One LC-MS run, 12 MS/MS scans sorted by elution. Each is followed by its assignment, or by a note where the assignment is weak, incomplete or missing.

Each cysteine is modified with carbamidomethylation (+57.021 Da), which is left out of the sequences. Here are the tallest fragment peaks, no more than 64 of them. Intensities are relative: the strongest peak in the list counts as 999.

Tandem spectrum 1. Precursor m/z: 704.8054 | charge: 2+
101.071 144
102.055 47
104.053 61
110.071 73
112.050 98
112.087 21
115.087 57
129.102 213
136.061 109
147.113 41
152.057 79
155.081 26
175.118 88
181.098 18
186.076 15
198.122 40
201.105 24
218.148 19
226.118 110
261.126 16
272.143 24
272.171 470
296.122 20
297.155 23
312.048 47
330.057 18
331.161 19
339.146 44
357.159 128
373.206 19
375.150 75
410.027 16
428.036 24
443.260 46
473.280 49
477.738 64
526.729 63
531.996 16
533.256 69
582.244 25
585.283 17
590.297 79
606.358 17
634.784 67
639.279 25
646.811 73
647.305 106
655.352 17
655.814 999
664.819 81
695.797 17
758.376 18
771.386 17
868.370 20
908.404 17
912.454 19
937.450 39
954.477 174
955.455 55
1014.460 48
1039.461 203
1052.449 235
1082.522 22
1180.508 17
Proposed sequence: MPQPSSGRES(+79.97)PR - strong, 95%
Theoretical neutral mass: 1407.5966 Da | Matched intensity: 63%
Fragment assignments: immonium Q (101.07); immonium E (102.06); immonium M (104.05); immonium R-NH3 (112.09); y1 (175.12); internal PQ-CO (198.12); a2 (201.11); internal PQ (226.12); y2 (272.17); b3-H2O (339.15); b3 (357.16); y9-H3PO4^2 (477.74); y9^2 (526.73); y10-NH3^2 (582.24); y11-H3PO4^2 (590.30); y11^2 (639.28); precursor-H3PO4^2 (655.81); precursor-H2O^2 (695.80); y7 (868.37); y9-H3PO4 (954.48); b10-H3PO4 (1039.46); y9 (1052.45); y10-H3PO4 (1082.52); y10 (1180.51)

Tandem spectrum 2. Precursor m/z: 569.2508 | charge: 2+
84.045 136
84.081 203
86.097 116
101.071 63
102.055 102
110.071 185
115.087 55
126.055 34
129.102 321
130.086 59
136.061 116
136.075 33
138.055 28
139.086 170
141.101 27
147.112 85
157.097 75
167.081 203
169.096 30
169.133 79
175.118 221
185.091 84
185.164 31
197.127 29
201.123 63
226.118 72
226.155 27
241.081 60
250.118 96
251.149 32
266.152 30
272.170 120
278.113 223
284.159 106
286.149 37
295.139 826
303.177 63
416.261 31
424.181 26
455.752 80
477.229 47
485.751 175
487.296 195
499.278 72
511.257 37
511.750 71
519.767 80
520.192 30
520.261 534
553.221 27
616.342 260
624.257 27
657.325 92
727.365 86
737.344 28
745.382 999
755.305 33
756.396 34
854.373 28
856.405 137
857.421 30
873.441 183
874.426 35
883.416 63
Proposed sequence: S(+79.97)PQEEALQR - very strong, 99%
Theoretical neutral mass: 1136.4863 Da | Matched intensity: 57% | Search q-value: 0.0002
Fragment assignments: immonium E-H2O (84.05); immonium L/I (86.10); immonium Q (101.07); immonium E (102.06); b2-H3PO4 (167.08); y1 (175.12); internal PQ (226.12); y2-NH3 (286.15); b3-H3PO4 (295.14); y2 (303.18); y3 (416.26); b4-H3PO4 (424.18); y8^2 (485.75); y4 (487.30); precursor-H3PO4^2 (520.26); b5-H3PO4 (553.22); y5 (616.34); b6-H3PO4 (624.26); y6-H2O (727.37); b7-H3PO4 (737.34); y6 (745.38); y7 (873.44)

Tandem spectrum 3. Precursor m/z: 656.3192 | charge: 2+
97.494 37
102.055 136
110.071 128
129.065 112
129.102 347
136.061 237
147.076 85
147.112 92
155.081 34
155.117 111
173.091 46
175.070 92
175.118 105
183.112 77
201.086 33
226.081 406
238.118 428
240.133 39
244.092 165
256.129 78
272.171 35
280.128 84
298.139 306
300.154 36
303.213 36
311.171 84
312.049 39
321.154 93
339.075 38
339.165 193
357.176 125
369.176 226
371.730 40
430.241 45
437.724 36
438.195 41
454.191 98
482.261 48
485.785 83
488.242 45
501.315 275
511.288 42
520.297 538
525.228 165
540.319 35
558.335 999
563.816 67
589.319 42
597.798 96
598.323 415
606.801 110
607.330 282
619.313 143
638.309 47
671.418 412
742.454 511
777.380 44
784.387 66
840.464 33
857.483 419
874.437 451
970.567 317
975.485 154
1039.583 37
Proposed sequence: SSS(+79.97)LDALGPTRK - very strong, 99%
Theoretical neutral mass: 1310.6231 Da | Matched intensity: 54% | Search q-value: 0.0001
Fragment assignments: y1-H2O (129.10); a2 (147.08); y1 (147.11); internal GP (155.08); b2 (175.07); internal GPT-H2O (238.12); b3-H3PO4 (244.09); internal GPT (256.13); internal LDA (300.15); y2 (303.21); b4-H3PO4 (357.18); y7^2 (371.73); y9^2 (485.79); y4 (501.32); y10-H3PO4^2 (520.30); y5-H2O (540.32); y5 (558.34); y11-H3PO4^2 (563.82); precursor-H3PO4^2 (607.33); y6 (671.42); y7 (742.45); y8-NH3 (840.46); y8 (857.48); y9 (970.57); y10-H3PO4 (1039.58)

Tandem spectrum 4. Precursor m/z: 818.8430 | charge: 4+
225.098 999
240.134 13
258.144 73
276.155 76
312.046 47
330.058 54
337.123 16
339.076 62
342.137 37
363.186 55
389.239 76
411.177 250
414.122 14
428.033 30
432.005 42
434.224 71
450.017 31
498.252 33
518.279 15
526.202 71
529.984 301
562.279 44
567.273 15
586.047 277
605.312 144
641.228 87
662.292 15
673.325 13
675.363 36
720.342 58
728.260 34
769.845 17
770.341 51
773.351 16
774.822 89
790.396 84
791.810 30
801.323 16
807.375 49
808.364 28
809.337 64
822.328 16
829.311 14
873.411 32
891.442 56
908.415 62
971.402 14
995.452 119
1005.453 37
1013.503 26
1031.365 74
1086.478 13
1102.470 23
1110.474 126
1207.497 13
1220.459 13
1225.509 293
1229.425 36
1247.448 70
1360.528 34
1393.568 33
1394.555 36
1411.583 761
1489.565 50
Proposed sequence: GSSQPASHKGS(+79.97)PEPSEINS(+79.97)DDNTDLQASEK - very weak, 35% / GSSQPASHKGS(+79.97)PEPSEINSDDNT(+79.97)DLQASEK - very weak, 10% / GSS(+79.97)QPASHKGSPEPSEINS(+79.97)DDNTDLQASEK - very weak, 10% / GSSQPAS(+79.97)HKGSPEPSEINS(+79.97)DDNTDLQASEK - very weak, 5% / anything else - weak, 40%
Localization is not certain.
Fragment assignments for the first candidate: y2-H2O (258.14); y2 (276.16); b4-H2O (342.14); y3 (363.19); y4 (434.22); y5 (562.28); y6 (675.36); b16-H3PO4^2 (773.35); y7 (790.40); b16^2 (822.33); y8 (891.44)
Likely interfering peptide: SHWDDSTSDSELEK [z=2] - b2 (225.10); y3 (389.24); b3 (411.18); y4 (518.28); b4 (526.20); y5 (605.31); b5 (641.23); y6 (720.34); b6 (728.26); y7 (807.38); b7 (829.31); y8 (908.42); y9 (995.45); b9 (1031.37); y10 (1110.47); y11 (1225.51); b11 (1247.45); b12 (1360.53); y12 (1411.58); b13 (1489.57)

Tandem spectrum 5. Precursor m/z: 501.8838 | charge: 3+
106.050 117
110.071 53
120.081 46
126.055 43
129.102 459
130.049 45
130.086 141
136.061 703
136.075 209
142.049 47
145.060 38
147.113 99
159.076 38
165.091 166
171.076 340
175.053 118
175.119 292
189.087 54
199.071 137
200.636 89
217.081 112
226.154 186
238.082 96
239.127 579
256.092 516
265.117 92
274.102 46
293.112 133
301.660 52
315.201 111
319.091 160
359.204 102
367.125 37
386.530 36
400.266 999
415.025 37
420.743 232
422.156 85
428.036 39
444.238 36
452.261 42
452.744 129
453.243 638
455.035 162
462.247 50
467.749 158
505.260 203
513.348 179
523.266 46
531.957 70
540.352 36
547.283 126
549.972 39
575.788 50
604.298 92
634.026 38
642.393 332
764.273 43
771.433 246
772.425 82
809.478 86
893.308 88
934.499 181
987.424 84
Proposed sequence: S(+79.97)EGSEYEEIPKR - weak, 50% / S(+79.97)EGSEYEELPKR - weak, 50%
The I/L forms fit the peaks equally well.
Fragment assignments for the first candidate: immonium Y (136.08); y1 (175.12); b2-H3PO4 (199.07); y3^2 (200.64); b3-H3PO4 (256.09); internal EGS (274.10); y3 (400.27); internal EYE (422.16); y7^2 (467.75); y4 (513.35); y8-H2O^2 (523.27); y9^2 (575.79); y10^2 (604.30); y5 (642.39); b7-H3PO4 (764.27); y6 (771.43); b8-H3PO4 (893.31); y7 (934.50)

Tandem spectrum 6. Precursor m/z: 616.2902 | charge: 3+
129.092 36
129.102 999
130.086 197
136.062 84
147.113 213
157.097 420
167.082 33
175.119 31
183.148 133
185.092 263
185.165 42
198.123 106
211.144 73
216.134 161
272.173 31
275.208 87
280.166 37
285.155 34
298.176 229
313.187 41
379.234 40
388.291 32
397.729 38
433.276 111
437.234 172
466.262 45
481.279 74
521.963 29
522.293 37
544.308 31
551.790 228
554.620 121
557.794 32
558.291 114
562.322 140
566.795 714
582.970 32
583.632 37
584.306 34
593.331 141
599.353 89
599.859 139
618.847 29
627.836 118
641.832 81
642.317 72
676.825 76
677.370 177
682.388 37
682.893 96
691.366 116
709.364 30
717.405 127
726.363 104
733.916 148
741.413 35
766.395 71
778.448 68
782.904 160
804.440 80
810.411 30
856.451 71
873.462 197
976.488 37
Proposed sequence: SPLVS(+79.97)PSKS(+79.97)LEEGTKK - very strong, 98%
Theoretical neutral mass: 1845.8526 Da | Matched intensity: 60%
Fragment assignments: y1-H2O (129.10); y1-NH3 (130.09); y1 (147.11); a2 (157.10); b2-H2O (167.08); internal PL-CO (183.15); b2 (185.09); internal SK-H2O (198.12); internal PL (211.14); internal SK (216.13); y2 (275.21); b3-H2O (280.17); b3 (298.18); internal PSK (313.19); b4-H2O (379.23); y4 (433.28); y8-H3PO4^2 (437.23); b5-H3PO4 (466.26); y5-H2O (544.31); y5 (562.32); precursor-H3PO4^3 (583.63); y11-H3PO4^2 (593.33); y11^2 (642.32); y12-H3PO4^2 (676.83); y6 (691.37); y13-H3PO4^2 (726.36); b8-H3PO4 (778.45); y14-H3PO4^2 (782.90); y7 (804.44); y8-H3PO4 (873.46)

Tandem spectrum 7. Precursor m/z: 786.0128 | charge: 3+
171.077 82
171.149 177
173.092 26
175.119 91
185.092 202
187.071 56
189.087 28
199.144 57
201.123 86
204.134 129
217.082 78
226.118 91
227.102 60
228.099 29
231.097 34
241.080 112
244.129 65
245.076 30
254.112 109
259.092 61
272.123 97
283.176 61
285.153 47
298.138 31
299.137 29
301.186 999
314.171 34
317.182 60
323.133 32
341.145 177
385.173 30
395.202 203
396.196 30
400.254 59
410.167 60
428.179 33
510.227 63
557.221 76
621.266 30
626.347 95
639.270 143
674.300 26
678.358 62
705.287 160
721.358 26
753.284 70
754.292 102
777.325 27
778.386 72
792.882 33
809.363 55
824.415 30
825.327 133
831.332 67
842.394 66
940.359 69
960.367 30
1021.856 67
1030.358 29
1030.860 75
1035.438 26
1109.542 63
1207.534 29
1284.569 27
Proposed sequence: (+42.01)-AASSSEVSEMKGVEES(+79.97)PEVPGK - strong, 90%
Theoretical neutral mass: 2355.0189 Da | Matched intensity: 49% | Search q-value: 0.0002
Fragment assignments: b2 (185.09); internal SE-CO (189.09); y2 (204.13); internal SE (217.08); internal PE (227.10); internal EE-CO (231.10); internal EE-H2O (241.08); a3 (244.13); b3-H2O (254.11); internal EE (259.09); b3 (272.12); y3-H2O (283.18); y3 (301.19); b4-H2O (341.15); y4 (400.25); b5-H2O (428.18); b6-H2O (557.22); y6 (626.35); b7 (674.30); y15-H3PO4^2 (792.88); y8-H3PO4 (824.42); y11-H3PO4 (1109.54)

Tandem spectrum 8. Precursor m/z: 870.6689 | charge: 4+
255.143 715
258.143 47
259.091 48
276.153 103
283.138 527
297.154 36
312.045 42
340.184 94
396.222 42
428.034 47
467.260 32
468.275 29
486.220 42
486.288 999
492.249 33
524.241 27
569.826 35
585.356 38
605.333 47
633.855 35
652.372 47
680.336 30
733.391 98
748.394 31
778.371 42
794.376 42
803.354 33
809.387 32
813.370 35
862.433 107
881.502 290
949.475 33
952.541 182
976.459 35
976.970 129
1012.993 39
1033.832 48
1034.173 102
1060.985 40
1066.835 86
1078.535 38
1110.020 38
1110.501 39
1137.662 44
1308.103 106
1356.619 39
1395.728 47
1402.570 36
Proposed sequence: GPGAPGLSHLQESQAGS(+79.97)DTDVEEGKAPQAVPLEK - weak, 55% / GPGAPGLSHLQESQAGSDT(+79.97)DVEEGKAPQAVPLEK - very weak, 25% / anything else - very weak, 20%
Localization is not certain.
Fragment assignments for the first candidate: a4 (255.14); y2-H2O (258.14); internal EE (259.09); y2 (276.15); b4 (283.14); internal APQ (297.15); internal PLE (340.18); internal PQAV (396.22); y4-H2O (468.28); y4 (486.29); y5 (585.36); internal PGLSHL (605.33); y12^2 (633.86); b14^2 (680.34); y8 (881.50); y9 (952.54); y20^2 (1060.99); y11 (1137.66); y13 (1395.73)

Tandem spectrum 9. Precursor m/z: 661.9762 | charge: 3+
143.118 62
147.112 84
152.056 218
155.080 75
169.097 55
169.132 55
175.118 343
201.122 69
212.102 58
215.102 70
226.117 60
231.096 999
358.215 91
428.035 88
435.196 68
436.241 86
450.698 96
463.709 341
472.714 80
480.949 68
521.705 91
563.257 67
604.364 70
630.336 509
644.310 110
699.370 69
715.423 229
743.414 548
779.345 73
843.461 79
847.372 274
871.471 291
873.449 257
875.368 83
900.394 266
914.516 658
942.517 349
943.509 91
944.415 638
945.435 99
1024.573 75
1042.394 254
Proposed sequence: TARPFGIQAPGGTS(+79.97)QMER - weak, 50% / TARPFGIQAPGGT(+79.97)SQMER - weak, 40%
Localization is not certain.
Fragment assignments for the first candidate: b2-H2O (155.08); internal AP (169.10); y1 (175.12); internal PGG (212.10); internal APG (226.12); y3 (435.20); b8^2 (436.24); y9-H3PO4^2 (472.71); y9^2 (521.71); y4 (563.26); b6 (630.34); a7 (715.42); b7 (743.41); y8-H3PO4 (847.37); b8 (871.47); a9 (914.52); b9 (942.52); y9-H3PO4 (944.42); y9 (1042.39)

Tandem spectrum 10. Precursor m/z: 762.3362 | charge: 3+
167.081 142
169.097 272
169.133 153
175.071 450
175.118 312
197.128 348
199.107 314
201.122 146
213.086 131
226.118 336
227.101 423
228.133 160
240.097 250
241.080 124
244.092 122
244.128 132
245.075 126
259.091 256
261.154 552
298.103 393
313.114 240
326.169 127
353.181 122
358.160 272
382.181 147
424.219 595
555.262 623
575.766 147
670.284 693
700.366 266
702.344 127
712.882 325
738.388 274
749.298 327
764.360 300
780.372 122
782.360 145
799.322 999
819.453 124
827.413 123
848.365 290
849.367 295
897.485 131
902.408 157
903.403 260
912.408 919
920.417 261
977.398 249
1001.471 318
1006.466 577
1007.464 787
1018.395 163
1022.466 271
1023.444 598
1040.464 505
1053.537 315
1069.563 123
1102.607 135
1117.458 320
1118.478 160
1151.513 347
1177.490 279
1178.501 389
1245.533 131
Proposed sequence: SSSS(+79.97)PQHLNVQQLEDMYNK - moderate, 70% / SSS(+79.97)SPQHLNVQQLEDMYNK - very weak, 25%
Localization is not certain.
Fragment assignments for the first candidate: b2 (175.07); internal PQ (226.12); internal LN (228.13); b3-H2O (244.09); y2-NH3 (244.13); internal ED (245.08); y2 (261.15); internal LED (358.16); y3 (424.22); y4 (555.26); y9-H2O^2 (575.77); y5 (670.28); y6 (799.32); y7 (912.41); b9-H3PO4 (920.42); b9 (1018.40); y8-H2O (1022.47); y8-NH3 (1023.44); y8 (1040.46); b10 (1117.46); y9-NH3 (1151.51); b11 (1245.53)

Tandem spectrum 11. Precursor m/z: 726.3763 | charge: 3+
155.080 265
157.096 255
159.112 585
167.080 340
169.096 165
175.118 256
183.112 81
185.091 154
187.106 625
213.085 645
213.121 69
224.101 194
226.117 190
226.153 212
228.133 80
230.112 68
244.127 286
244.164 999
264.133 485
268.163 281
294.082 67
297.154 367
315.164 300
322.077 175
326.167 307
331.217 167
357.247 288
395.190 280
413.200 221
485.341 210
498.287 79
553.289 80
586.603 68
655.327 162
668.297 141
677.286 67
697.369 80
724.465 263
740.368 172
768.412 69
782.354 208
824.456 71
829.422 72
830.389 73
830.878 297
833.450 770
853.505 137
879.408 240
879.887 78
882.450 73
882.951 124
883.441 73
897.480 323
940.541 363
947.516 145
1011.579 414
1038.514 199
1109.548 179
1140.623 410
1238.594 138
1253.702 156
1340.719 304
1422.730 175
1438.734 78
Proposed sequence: VSVGAPDLSLEASEGS(+79.97)IKLPK - very strong, 98%
Theoretical neutral mass: 2176.1028 Da | Matched intensity: 65%
Fragment assignments: internal VG (157.10); a2 (159.11); b2-H2O (169.10); internal PD-CO (185.09); b2 (187.11); internal PD (213.09); internal GAP (226.12); y2-H2O (226.15); internal VGA (228.13); internal SVG (244.13); y2 (244.16); b3-H2O (268.16); internal SVGA (315.16); internal PDL (326.17); y3 (357.25); internal PDLS (413.20); y4 (485.34); internal PDLSLE (655.33); y7-H3PO4 (724.47); y16-H3PO4^2 (833.45); y8-H3PO4 (853.51); y18-H3PO4^2 (897.48); y9-H3PO4 (940.54); y10-H3PO4 (1011.58); y9 (1038.51); y10 (1109.55); y11-H3PO4 (1140.62); y11 (1238.59); y12-H3PO4 (1253.70); y13-H3PO4 (1340.72)

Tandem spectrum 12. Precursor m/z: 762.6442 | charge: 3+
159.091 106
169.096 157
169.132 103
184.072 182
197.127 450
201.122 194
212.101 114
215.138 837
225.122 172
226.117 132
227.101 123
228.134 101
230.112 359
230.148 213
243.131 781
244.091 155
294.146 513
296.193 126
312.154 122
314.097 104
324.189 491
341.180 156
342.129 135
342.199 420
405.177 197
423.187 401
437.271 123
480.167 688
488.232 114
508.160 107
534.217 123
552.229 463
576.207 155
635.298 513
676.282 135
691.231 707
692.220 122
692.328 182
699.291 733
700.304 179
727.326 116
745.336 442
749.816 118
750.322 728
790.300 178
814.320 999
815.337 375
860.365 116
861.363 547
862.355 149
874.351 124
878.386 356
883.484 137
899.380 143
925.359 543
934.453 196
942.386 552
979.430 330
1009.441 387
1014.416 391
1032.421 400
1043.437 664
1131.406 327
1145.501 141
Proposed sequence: ELVLS(+79.97)S(+79.97)PEDLTQDFEEM(+15.99)K - very strong, 99%
Theoretical neutral mass: 2284.9099 Da | Matched intensity: 60% | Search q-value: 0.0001
Fragment assignments: internal TQ-H2O (212.10); a2 (215.14); b2-H2O (225.12); internal PE (227.10); internal TQ (230.11); y2-CH4SO (230.15); b2 (243.13); internal QD (244.09); y2 (294.15); b3-H2O (324.19); internal PED (342.13); b3 (342.20); y3-H2O (405.18); y3 (423.19); b4-H2O (437.27); y4-CH4SO (488.23); y4-H2O (534.22); y4 (552.23); y5-CH4SO (635.30); y5 (699.29); y6-CH4SO (750.32); y6 (814.32); y7-CH4SO (878.39); y7-NH3 (925.36); y7 (942.39); y8-CH4SO (979.43); b9-H3PO4 (1032.42); y8 (1043.44); b10-H3PO4 (1145.50)

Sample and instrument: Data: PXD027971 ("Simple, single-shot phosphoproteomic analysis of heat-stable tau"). The study covers Macaca mulatta and Rattus norvegicus. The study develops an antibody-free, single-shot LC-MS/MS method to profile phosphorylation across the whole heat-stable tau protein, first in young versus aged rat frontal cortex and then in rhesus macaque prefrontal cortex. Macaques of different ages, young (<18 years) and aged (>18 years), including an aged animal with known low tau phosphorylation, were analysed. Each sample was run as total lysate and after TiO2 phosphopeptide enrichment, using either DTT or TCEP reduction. Sample conditions: material: dorsolateral prefrontal cortex; time: 7 years of age; age group: young; extract: heat-stable fraction, TiO2 phosphopeptide enrichment. The protease here was trypsin. Measured on Q Exactive.